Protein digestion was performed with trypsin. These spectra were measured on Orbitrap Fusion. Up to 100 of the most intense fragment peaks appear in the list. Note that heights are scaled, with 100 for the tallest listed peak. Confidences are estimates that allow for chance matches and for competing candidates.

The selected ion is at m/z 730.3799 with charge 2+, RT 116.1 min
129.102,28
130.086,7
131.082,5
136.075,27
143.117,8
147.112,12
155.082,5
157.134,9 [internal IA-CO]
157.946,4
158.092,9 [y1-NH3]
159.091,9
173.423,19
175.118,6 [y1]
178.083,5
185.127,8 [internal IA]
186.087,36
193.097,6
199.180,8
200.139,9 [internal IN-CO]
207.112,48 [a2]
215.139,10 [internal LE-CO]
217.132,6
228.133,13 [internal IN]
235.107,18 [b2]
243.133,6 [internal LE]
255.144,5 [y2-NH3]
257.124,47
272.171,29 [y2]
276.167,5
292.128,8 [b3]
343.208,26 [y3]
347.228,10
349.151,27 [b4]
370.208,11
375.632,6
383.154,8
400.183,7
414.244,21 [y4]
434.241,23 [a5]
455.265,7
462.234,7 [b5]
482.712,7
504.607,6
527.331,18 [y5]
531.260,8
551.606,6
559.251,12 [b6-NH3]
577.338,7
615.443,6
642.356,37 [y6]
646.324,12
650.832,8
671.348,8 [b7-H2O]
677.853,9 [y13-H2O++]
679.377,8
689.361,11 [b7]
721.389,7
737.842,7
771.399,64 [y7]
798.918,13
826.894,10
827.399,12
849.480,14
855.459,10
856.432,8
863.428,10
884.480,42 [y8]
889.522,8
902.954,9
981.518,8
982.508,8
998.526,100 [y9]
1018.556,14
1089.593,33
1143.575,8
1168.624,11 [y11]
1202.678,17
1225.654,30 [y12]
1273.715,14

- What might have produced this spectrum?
  SFGGINLEDIAAPR - 0.99